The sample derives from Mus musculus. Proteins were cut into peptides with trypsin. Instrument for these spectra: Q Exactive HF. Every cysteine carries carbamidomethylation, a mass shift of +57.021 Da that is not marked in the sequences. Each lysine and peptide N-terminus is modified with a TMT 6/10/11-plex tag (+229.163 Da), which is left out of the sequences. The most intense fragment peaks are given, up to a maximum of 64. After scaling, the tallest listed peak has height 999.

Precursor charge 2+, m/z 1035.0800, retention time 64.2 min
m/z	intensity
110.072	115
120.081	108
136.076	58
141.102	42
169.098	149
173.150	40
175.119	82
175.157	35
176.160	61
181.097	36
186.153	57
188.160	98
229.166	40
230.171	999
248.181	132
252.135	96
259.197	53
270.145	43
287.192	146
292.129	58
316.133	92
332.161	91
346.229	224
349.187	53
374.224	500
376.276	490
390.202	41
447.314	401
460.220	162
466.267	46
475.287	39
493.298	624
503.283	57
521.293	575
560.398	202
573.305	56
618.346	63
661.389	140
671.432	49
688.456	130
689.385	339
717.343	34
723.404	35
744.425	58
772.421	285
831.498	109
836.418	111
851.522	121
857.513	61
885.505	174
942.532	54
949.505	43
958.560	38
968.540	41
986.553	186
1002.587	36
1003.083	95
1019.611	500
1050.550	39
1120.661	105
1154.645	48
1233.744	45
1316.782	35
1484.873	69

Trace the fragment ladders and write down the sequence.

The precursor at m/z 1035.0800 with charge 2+ has a neutral mass of 2068.145 Da.

y ions: C-terminus first, starting mass water plus a proton (19.018):
y1 376.276: +357.258 = K(+229.16)
y2 447.314: +71.038 = A
y3 560.398: +113.084 = L/I
y4 688.456: +128.058 = Q
y5 851.522: +163.066 = Y
y7 1019.611: +168.089 = a gap that could be A + P
y8 1120.661: +101.050 = T
y9 1233.744: +113.083 = L/I
End of the y ladder to MH+: 835.41 = residues not identified by this step

The b ladder begins at 1.007 (a proton) and is read from the N-terminus:
b1 287.192: +286.185 = G with the terminal +229.16
b2 374.224: +87.032 = S
b3 521.293: +147.069 = F
b4 618.346: +97.053 = P
b5 689.385: +71.039 = A
b6 836.418: +147.033 = M(+15.99)
b7 949.505: +113.087 = L/I
b8 1050.550: +101.045 = T

Partial sequence: GSFPAM[Oxidation]LT(168.089 Da)YQLAK. Any L could be I.

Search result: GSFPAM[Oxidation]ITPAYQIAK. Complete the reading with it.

PA accounts for the 168.089 gap (calc. 168.090).
Peptide mass: 2068.143 Da (calculated).

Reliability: 0.99
Peak annotations:
120.081 → imm(F)
136.076 → imm(Y)
141.102 → internal-PA-CO
169.098 → internal-PA
230.171 → intact tag
252.135 → internal-TPA-H2O
259.197 → a1
270.145 → internal-TPA
287.192 → b1
292.129 → internal-YQ
316.133 → internal-PAM[Oxidation]
332.161 → internal-SFP
346.229 → a2
374.224 → b2
376.276 → y1
447.314 → y2
460.220 → internal-PAYQ
493.298 → a3
503.283 → b3-H2O
521.293 → b3
560.398 → y3
573.305 → internal-PAYQI
618.346 → b4
661.389 → a5
671.432 → y4-NH3
688.456 → y4
689.385 → b5
772.421 → b6-CH4SO
836.418 → b6
851.522 → y5
885.505 → b7-CH4SO
949.505 → b7
986.553 → b8-CH4SO
1002.587 → y7-NH3
1003.083 → p-CH4SO²⁺
1019.611 → y7
1050.550 → b8
1120.661 → y8
1154.645 → b10-CH4SO
1233.744 → y9
1316.782 → y10-CH4SO
1484.873 → y12-CH4SO